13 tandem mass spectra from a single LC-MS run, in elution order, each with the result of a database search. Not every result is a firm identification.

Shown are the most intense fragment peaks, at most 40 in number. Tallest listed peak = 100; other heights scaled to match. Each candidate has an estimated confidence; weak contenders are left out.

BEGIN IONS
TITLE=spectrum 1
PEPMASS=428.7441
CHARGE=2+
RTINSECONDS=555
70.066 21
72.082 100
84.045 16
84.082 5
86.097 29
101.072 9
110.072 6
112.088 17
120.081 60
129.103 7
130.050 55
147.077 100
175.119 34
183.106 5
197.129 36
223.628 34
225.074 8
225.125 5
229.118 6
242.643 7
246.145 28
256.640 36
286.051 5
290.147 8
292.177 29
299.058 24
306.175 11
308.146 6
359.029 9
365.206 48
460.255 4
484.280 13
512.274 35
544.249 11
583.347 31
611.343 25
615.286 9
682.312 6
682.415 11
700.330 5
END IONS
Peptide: RAHFVVQ, high
Assigned peaks: y1+ = 147.077; y2+ = 246.145; b3+ = 365.206; b4+ = 512.274; b4++ = 256.640; b5+ = 611.343; b5++ = 306.175; y1-NH3+ = 130.050; y2-NH3+ = 229.118; a4+ = 484.280; a5+ = 583.347; immonium V = 72.082; immonium Q-NH3 = 84.045; immonium Q = 101.072; immonium H = 110.072; immonium R-NH3 = 112.088; immonium F = 120.081

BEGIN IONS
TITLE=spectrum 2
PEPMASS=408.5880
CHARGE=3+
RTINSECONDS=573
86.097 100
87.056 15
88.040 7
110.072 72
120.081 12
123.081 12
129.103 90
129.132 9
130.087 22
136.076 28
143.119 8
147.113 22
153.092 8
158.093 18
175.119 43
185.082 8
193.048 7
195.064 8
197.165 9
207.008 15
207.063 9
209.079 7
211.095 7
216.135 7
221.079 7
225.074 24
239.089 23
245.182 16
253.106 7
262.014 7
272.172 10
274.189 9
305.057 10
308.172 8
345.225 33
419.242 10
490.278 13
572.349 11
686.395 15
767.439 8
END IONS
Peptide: KLSKAELGHLK, low
Assigned peaks: y1+ = 147.113; y7+ = 767.439; y1-H2O+ = 129.103; y1-NH3+ = 130.087; int. LGH = 308.172; immonium L/I = 86.097; immonium H = 110.072

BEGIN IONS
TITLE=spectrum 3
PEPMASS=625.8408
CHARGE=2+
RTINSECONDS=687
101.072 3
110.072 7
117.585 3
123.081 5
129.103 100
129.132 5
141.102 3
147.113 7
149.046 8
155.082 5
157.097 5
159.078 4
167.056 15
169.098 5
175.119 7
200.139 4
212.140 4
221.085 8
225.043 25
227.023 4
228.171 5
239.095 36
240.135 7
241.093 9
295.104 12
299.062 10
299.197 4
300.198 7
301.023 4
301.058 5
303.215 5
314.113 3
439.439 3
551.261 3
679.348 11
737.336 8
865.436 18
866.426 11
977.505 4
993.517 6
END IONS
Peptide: GTVKWFNDRK, high
Assigned peaks: y1+ = 147.113; y2+ = 303.215; y5+ = 679.348; y6+ = 865.436; b2+ = 159.078; y1-H2O+ = 129.103; b3-H2O+ = 240.135

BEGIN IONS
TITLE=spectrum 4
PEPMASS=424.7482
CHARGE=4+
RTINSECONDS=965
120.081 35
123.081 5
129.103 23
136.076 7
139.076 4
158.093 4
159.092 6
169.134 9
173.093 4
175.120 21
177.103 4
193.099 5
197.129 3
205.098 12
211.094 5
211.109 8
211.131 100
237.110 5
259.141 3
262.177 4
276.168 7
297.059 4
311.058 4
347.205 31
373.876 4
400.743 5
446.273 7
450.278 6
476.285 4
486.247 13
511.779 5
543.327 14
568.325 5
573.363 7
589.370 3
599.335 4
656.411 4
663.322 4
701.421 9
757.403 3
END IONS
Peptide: EAFRLASHKLPVATR, very high
Assigned peaks: y1+ = 175.120; y2+ = 276.168; y3+ = 347.205; y4+ = 446.273; y5+ = 543.327; y6+ = 656.411; y7+++ = 262.177; y12+++ = 450.278; y1-NH3+ = 158.093; y2-NH3+ = 259.141; b4-H2O+ = 486.247; b5-H2O+ = 599.335; b7-H2O+ = 757.403; b9-H2O++ = 511.779; b10-H2O++ = 568.325; a2+ = 173.093; int. PV-CO = 169.134; int. PV = 197.129; immonium F = 120.081

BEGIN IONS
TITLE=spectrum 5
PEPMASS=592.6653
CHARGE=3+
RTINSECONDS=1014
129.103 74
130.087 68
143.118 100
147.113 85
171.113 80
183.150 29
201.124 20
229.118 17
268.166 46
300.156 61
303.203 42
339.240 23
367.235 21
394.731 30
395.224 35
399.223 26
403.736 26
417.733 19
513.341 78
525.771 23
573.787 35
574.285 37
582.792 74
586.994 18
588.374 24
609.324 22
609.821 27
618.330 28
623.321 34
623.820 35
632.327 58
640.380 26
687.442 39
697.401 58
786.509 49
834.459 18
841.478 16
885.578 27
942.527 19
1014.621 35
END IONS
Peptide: QIRIEGHTDNVPIGVK, very high
Assigned peaks: y1+ = 147.113; y3+ = 303.203; y5+ = 513.341; y8+ = 841.478; y9+ = 942.527; b5+ = 640.380; b6+ = 697.401; b7+ = 834.459; b7++ = 417.733; b9++ = 525.771; b10++ = 582.792; b11++ = 632.327; y1-H2O+ = 129.103; y1-NH3+ = 130.087; b10-H2O++ = 573.787; b10-NH3++ = 574.285; b11-H2O++ = 623.321; b11-NH3++ = 623.820; prec-NH3+++ = 586.994; int. IG-CO = 143.118; int. IG = 171.113; int. PIG = 268.166; int. IEG = 300.156; int. VPIG = 367.235

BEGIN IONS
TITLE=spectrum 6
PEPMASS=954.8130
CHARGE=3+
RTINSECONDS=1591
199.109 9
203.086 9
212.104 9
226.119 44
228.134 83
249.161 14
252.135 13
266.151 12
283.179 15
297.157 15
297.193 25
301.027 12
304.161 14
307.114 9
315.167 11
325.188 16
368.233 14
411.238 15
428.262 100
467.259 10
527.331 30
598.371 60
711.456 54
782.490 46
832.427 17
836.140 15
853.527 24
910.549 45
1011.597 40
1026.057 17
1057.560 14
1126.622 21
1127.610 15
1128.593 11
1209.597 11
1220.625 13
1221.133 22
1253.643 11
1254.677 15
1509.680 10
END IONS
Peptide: GVAMSSTDGLTRGM[Oxidation]EVQDTGAAIAVPVGR, high
Assigned peaks: y4+ = 428.262; y5+ = 527.331; y6+ = 598.371; y7+ = 711.456; y8+ = 782.490; y9+ = 853.527; y10+ = 910.549; y11+ = 1011.597; y12+ = 1126.622; y13+ = 1254.677; y21++ = 1057.560; b3+ = 228.134; b15+ = 1509.680; y4-NH3+ = 411.238; int. AM = 203.086

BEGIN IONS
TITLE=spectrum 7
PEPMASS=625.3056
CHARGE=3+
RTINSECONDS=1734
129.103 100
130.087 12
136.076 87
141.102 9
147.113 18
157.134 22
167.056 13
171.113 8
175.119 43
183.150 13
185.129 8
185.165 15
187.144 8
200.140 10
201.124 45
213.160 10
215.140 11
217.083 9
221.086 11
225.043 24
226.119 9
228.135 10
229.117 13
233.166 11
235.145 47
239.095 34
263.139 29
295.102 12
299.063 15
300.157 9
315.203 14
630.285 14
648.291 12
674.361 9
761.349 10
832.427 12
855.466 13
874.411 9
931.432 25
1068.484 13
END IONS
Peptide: VYLVEAMHGIMPNEDR, high
Assigned peaks: y1+ = 175.119; y5+ = 630.285; y7+ = 874.411; y8+ = 931.432; y9+ = 1068.484; b2+ = 263.139; a2+ = 235.145; int. VEA = 300.157; immonium Y = 136.076

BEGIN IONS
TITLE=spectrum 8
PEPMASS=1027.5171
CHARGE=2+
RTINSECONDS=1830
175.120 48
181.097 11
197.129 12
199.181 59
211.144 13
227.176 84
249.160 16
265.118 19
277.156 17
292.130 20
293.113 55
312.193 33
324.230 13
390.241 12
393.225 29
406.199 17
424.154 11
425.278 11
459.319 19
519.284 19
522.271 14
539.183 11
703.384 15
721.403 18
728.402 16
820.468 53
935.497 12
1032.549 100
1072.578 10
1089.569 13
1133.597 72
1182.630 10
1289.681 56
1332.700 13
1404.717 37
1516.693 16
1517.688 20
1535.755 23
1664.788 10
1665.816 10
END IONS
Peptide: ILYEMDGVTPDVAKEAFR, very high
Assigned peaks: y1+ = 175.120; y3+ = 393.225; y4+ = 522.271; y6+ = 721.403; y7+ = 820.468; y8+ = 935.497; y9+ = 1032.549; y10+ = 1133.597; y12+ = 1289.681; y13+ = 1404.717; y14+ = 1535.755; y15+ = 1664.788; b2+ = 227.176; b3+ = 390.241; b4+ = 519.284; y6-H2O+ = 703.384; a2+ = 199.181; int. LY-CO = 249.160; int. YE-CO = 265.118; int. LY = 277.156; int. YE = 293.113; int. LYE = 406.199; int. YEM = 424.154; int. YEMD = 539.183

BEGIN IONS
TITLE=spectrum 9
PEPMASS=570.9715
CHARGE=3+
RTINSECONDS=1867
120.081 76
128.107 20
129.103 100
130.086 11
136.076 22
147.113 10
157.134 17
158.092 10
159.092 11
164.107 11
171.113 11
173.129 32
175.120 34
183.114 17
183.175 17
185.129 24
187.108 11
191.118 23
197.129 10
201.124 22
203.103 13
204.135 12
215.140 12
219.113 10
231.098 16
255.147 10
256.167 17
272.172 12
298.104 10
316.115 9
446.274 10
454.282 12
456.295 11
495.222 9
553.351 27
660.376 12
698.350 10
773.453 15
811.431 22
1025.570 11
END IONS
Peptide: VTEADVATILDEHIGK, high
Assigned peaks: y1+ = 147.113; y2+ = 204.135; y4+ = 454.282; y6+ = 698.350; y7+ = 811.431; y9+ = 1025.570; b2+ = 201.124; y1-H2O+ = 129.103; y1-NH3+ = 130.086; y2-NH3+ = 187.108; b2-H2O+ = 183.114; a2+ = 173.129; int. EAD-H2O = 298.104; int. EAD = 316.115; int. LDEH = 495.222

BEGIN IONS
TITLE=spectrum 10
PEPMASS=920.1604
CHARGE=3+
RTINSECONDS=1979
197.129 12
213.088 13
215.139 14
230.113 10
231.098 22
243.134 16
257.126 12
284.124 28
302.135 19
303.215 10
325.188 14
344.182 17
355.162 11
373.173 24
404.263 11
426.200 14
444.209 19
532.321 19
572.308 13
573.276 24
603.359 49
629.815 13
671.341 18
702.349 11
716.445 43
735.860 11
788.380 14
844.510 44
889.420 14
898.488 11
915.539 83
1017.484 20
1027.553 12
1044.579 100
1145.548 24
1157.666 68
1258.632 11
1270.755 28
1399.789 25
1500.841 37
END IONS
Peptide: ATEAAKSETQQLTELLEAQLAQTKR, very high
Assigned peaks: y2+ = 303.215; y3+ = 404.263; y4+ = 532.321; y5+ = 603.359; y6+ = 716.445; y7+ = 844.510; y8+ = 915.539; y9+ = 1044.579; y10+ = 1157.666; y11+ = 1270.755; y12+ = 1399.789; y13+ = 1500.841; b3+ = 302.135; b4+ = 373.173; b5+ = 444.209; b6+ = 572.308; b8+ = 788.380; b9+ = 889.420; b10+ = 1017.484; b11+ = 1145.548; b11++ = 573.276; b12+ = 1258.632; b12++ = 629.815; y9-NH3+ = 1027.553; b3-H2O+ = 284.124; b4-H2O+ = 355.162; b5-H2O+ = 426.200; b13-H2O++ = 671.341; b14-H2O++ = 735.860; int. LT-H2O = 197.129; int. TE-H2O = 213.088; int. LT = 215.139; int. TQ = 230.113; int. TE = 231.098; int. EL = 243.134; int. QQ = 257.126; int. LTE = 344.182

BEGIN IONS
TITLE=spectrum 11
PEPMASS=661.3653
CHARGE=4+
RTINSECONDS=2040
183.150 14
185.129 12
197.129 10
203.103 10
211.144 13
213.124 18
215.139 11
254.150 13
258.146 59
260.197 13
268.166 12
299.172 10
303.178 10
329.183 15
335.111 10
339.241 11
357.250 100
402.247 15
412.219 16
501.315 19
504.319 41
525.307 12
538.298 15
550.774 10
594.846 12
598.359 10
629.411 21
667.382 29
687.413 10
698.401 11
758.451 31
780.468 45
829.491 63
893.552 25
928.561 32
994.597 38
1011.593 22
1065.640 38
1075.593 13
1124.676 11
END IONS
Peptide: AVQEIRNQTTELALM[Oxidation]VAEKVVQR, high
Assigned peaks: y2+ = 303.178; y3+ = 402.247; y4+ = 501.315; y5+ = 629.411; y6+ = 758.451; y7+ = 829.491; y8+ = 928.561; y9+ = 1075.593; y9++ = 538.298; y10++ = 594.846; b3+ = 299.172; y9-CH4SO+ = 1011.593; y10-CH4SO+ = 1124.676; int. AEK = 329.183

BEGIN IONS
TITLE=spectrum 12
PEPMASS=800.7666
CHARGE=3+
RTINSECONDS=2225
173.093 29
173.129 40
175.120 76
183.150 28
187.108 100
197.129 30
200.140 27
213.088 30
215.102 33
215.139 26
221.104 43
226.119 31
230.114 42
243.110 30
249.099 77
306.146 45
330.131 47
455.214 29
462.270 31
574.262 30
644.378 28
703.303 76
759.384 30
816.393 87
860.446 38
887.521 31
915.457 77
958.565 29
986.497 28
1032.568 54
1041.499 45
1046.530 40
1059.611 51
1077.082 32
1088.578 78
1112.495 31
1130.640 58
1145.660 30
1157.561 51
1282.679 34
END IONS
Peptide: [Gln->pyro-Glu]-QHPDLELVAGNIATAEAAKDLLK, very high
Assigned peaks: y8+ = 887.521; y9+ = 958.565; y10+ = 1059.611; y11+ = 1130.640; b2+ = 249.099; b5+ = 574.262; b6+ = 703.303; b7+ = 816.393; b8+ = 915.457; b9+ = 986.497; b11+ = 1157.561; a2+ = 221.104; int. AGN = 243.110; int. PDLE = 455.214

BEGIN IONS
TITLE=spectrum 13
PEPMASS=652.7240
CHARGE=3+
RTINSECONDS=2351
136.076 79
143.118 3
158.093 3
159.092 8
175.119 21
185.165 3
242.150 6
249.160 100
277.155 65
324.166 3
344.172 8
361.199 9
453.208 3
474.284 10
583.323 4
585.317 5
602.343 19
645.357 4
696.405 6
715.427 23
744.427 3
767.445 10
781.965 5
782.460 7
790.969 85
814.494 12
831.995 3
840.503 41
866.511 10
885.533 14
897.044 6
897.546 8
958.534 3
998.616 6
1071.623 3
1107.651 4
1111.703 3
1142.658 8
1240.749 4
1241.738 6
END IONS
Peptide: YLVPSRELLAVLQLWR, very high
Assigned peaks: y1+ = 175.119; y2+ = 361.199; y3+ = 474.284; y4+ = 602.343; y5+ = 715.427; y6+ = 814.494; y7+ = 885.533; y8+ = 998.616; y9+ = 1111.703; y10+ = 1240.749; y13++ = 790.969; y14++ = 840.503; y15++ = 897.044; b2+ = 277.155; b8+ = 958.534; b9+ = 1071.623; b10+ = 1142.658; b11+ = 1241.738; y1-NH3+ = 158.093; y2-NH3+ = 344.172; y4-NH3+ = 585.317; y13-H2O++ = 781.965; y13-NH3++ = 782.460; y14-NH3++ = 831.995; a2+ = 249.160; int. LQ = 242.150; int. PSREL = 583.323; int. PSRELL = 696.405; immonium Y = 136.076; immonium W = 159.092; y15++ iso1 = 897.546

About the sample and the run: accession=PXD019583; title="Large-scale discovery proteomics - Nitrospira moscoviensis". Material from Nitrospira moscoviensis was analysed. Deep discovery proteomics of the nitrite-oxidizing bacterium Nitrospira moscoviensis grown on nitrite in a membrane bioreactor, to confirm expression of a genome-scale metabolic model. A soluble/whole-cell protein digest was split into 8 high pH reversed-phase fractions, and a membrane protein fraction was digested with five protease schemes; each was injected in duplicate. Sample details: strain: M-1; genome: NZ_CP011801.1; material: cells; medium: NOB mineral salts medium with nitrite; setting: membrane bioreactor, steady state; extract: membrane protein fraction (DDM solubilised). The proteins were cleaved with trypsin. Measurements were performed with Q Exactive as the instrument.